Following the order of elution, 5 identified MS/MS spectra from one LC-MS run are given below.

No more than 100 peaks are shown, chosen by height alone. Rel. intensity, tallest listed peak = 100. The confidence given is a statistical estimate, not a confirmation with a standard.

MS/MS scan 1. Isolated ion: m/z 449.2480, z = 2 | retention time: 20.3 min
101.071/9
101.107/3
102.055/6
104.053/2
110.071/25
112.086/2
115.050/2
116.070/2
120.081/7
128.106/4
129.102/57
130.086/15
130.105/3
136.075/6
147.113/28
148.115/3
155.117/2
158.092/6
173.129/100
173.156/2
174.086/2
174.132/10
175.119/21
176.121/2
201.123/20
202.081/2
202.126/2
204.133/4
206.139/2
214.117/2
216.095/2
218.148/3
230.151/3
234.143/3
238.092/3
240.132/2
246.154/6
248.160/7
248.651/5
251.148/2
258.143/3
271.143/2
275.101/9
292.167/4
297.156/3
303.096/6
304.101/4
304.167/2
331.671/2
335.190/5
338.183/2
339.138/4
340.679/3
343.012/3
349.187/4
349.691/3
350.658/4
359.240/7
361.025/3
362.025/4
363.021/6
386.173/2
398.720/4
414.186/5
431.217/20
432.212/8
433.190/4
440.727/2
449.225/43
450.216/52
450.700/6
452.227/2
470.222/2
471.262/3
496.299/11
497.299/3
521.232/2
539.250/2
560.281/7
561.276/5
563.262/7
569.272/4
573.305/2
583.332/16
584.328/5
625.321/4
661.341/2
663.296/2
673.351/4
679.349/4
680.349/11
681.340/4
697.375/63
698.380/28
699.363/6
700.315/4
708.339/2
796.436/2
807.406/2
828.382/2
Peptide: TVNSHLAR, 99%
Mass error: -1.5 ppm
Matched intensity: 47%
Species: Bombyx mori
Peak identities: 110.071 (immonium H) | 112.086 (immonium R-NH3) | 158.092 (y1-NH3) | 173.129 (a2) | 174.086 (int(NS-CO)) | 174.132 (a2 M+1) | 175.119 (y1) | 176.121 (y1 M+1) | 201.123 (b2) | 202.081 (int(NS)) | 202.126 (b2 M+1) | 214.117 (int(VN)) | 246.154 (y2) | 248.651 (y4++) | 251.148 (int(HL)) | 292.167 (y5++) | 297.156 (b3-H2O) | 338.183 (int(SHL)) | 339.138 (int(NSH)) | 340.679 (y6-NH3++) | 349.187 (y6++) | 349.691 (y6++ M+1) | 359.240 (y3) | 398.720 (y7++) | 440.727 (precursor-NH3++) | 496.299 (y4) | 497.299 (y4 M+1) | 539.250 (b5) | 583.332 (y5) | 679.349 (y6-H2O) | 680.349 (y6-NH3) | 697.375 (y6) | 698.380 (y6 M+1) | 796.436 (y7)

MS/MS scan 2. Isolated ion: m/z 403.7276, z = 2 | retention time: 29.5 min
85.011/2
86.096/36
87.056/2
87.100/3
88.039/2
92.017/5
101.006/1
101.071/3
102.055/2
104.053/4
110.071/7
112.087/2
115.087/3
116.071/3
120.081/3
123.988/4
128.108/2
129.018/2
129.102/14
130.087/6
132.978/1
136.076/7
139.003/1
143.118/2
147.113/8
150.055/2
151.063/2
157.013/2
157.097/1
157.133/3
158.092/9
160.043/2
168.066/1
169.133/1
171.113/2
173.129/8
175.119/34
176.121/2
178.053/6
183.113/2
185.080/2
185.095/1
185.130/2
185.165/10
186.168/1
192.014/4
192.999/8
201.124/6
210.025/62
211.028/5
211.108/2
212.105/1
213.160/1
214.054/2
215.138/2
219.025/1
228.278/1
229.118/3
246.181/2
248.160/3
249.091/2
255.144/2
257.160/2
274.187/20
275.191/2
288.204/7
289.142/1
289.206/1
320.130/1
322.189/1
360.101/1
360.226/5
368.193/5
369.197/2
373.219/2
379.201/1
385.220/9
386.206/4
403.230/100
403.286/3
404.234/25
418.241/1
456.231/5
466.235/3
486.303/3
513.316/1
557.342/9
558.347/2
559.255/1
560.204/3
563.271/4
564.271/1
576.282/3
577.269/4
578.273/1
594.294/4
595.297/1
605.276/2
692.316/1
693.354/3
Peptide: LVQSMTK, 99%
Mass error: +4.8 ppm
Matched intensity: 20%
Peak identities: 86.096 (immonium L/I) | 87.100 (immonium L/I M+1) | 101.071 (immonium Q) | 104.053 (immonium M) | 129.102 (y1-H2O) | 130.087 (y1-NH3) | 147.113 (y1) | 185.165 (a2) | 186.168 (a2 M+1) | 213.160 (b2) | 248.160 (y2) | 320.130 (int(SMT)) | 379.201 (y3) | 466.235 (y4) | 576.282 (y5-H2O) | 577.269 (y5-NH3) | 578.273 (y5-NH3 M+1) | 594.294 (y5) | 595.297 (y5 M+1) | 693.354 (y6)

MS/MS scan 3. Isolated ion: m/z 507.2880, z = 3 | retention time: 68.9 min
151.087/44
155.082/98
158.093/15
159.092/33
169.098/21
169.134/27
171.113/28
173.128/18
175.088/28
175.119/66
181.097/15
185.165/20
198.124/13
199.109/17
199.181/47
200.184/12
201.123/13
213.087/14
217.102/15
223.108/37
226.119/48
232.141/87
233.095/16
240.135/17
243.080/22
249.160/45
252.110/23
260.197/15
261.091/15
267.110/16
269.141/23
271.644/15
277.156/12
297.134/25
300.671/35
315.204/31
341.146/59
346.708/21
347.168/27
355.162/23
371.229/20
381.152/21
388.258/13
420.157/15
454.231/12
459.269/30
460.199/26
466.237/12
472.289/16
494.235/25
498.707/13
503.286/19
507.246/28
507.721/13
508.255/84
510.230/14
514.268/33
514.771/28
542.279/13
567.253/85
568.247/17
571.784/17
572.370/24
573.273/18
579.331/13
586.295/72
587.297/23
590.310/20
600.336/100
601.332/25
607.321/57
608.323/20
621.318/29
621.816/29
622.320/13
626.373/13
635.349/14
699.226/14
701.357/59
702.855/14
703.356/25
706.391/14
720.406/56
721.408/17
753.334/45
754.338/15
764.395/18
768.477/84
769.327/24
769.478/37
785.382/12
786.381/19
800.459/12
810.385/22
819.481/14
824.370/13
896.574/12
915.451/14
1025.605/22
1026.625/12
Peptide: ILNHELVTPDQLK, 99%
Mass error: +1.0 ppm
Matched intensity: 16%
Species: Bombyx mori
Peak identities: 199.181 (a2) | 200.184 (a2 M+1) | 260.197 (y2) | 300.671 (y5++) | 371.229 (y3-NH3) | 388.258 (y3) | 503.286 (y4) | 579.331 (a5) | 600.336 (y5) | 607.321 (b5) | 608.323 (b5 M+1) | 720.406 (b6) | 721.408 (b6 M+1) | 800.459 (y7) | 819.481 (b7)

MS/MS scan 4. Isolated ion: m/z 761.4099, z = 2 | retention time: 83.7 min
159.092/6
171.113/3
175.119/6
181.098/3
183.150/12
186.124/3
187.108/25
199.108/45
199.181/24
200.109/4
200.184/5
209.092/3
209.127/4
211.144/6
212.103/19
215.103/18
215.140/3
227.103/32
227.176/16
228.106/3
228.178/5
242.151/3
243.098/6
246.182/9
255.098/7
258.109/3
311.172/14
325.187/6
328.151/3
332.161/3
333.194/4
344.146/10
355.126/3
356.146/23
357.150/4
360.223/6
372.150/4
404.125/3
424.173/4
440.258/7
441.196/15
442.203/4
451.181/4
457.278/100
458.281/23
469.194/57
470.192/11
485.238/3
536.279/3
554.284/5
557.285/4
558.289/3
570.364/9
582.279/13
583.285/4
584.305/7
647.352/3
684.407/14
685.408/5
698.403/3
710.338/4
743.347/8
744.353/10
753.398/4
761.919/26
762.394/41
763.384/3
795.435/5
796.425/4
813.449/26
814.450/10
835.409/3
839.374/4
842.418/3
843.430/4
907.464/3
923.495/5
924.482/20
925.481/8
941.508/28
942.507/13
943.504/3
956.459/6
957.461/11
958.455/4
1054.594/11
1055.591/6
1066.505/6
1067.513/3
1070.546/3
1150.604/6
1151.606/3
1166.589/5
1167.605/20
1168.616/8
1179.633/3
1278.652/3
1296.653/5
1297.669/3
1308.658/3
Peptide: LLEPINVADSHWK, 90%
Mass error: +4.3 ppm
Matched intensity: 9%
Species: Bombyx mori
Peak identities: 159.092 (immonium W) | 199.181 (a2) | 200.184 (a2 M+1) | 227.176 (b2) | 228.178 (b2 M+1) | 333.194 (y2) | 557.285 (y4) | 558.289 (y4 M+1) | 743.347 (y6) | 842.418 (y7) | 956.459 (y8) | 1166.589 (y10)

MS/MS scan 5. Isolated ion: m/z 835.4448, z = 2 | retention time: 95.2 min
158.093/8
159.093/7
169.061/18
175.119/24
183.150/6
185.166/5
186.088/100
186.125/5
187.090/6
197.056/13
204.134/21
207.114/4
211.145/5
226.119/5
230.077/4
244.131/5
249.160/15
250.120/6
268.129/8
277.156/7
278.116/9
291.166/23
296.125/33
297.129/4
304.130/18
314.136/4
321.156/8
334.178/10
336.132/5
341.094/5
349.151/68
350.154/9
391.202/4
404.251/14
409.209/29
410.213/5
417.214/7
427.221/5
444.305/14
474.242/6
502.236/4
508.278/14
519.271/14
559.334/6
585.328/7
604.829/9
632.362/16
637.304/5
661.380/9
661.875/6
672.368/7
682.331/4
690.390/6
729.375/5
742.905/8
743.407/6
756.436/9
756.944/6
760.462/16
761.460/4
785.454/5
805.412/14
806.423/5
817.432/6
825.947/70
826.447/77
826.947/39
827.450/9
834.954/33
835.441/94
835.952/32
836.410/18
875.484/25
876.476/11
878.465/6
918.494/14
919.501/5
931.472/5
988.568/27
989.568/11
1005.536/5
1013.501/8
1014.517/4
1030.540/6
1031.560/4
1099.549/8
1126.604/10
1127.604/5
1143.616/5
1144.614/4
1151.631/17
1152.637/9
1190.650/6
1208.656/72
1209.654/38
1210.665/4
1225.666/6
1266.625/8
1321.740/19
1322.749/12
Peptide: ANYLGYIDKLDLSGK, 99%
Mass error: +1.7 ppm
Matched intensity: 48%
Species: Bombyx mori
Peak identities: 158.093 (a2) | 169.061 (b2-NH3) | 186.088 (b2) | 186.125 (y2-H2O) | 187.090 (b2 M+1) | 204.134 (y2) | 244.131 (int(DK)) | 249.160 (int(YL-CO)) | 250.120 (int(NY-CO)) | 277.156 (int(YL)) | 278.116 (int(NY)) | 291.166 (y3) | 321.156 (a3) | 334.178 (int(YLG)) | 349.151 (b3) | 350.154 (b3 M+1) | 404.251 (y4) | 502.236 (b5-NH3) | 604.829 (y11++) | 632.362 (y6) | 742.905 (y13++) | 743.407 (y13++ M+1) | 760.462 (y7) | 761.460 (y7 M+1) | 835.441 (precursor++) | 875.484 (y8) | 988.568 (y9) | 989.568 (y9 M+1) | 1190.650 (y11-H2O) | 1208.656 (y11) | 1209.654 (y11 M+1) | 1210.665 (y11 M+2) | 1321.740 (y12) | 1322.749 (y12 M+1)

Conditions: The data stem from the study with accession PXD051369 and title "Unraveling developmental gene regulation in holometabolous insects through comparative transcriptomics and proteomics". Organism(s): Bombyx mori. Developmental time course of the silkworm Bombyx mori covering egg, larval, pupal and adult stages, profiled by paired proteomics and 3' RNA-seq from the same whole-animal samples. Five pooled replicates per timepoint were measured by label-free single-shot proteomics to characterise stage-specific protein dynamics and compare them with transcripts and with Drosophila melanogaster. Conditions of this sample: material: whole animal; time: egg, freshly laid (white); stage: egg. The protease here was trypsin. Mass spectrometer Orbitrap Exploris 480, fragmentation HCD.